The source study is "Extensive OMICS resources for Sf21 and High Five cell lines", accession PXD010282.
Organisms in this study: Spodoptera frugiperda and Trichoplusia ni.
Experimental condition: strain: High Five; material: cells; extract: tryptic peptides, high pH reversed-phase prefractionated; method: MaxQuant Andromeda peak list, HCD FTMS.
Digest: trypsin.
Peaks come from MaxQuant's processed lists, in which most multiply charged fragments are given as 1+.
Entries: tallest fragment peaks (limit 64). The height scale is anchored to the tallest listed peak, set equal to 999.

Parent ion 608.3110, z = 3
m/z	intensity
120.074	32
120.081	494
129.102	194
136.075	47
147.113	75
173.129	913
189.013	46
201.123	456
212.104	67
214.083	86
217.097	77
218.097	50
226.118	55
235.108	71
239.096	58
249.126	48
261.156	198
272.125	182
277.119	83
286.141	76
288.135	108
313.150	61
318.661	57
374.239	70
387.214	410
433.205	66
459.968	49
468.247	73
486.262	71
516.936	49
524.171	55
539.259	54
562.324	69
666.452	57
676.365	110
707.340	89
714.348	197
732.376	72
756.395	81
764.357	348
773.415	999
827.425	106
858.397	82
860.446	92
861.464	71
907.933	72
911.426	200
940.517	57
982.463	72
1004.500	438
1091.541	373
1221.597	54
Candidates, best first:
  TVVDGLFSGSSPNTSLNK 99%
Molecular formula: C78H127N21O29; Monoisotopic mass: 1821.9109 Da; Mass error: +0.2 ppm; Bonds covered: 10 of 17; From protein: E3 SUMO-protein ligase RanBP2-like (LOC113492734, A0A7E5VD10); Protein positions: 1211-1228; Protein's organism: Trichoplusia ni; Precursor neutral mass: 1821.911 Da
Ion assignments: 120.08 is imm F, 129.10 is y1-H2O, 147.11 is y1, 173.13 is a2, 201.12 is b2, 212.10 is int(PN), 217.10 is int(FS-H2O), 235.11 is int(FS), 261.16 is y2, 272.13 is int(VDG), 286.14 is int(DGL), 313.15 is int(PNT), 374.24 is y3, 387.21 is y7++, 433.21 is int(DGLF), 562.32 is y5, 676.37 is y6, 756.40 is y7-NH3, 773.42 is y7, 860.45 is y8, 1004.50 is y10, 1091.54 is y11, 1221.60 is y12-NH3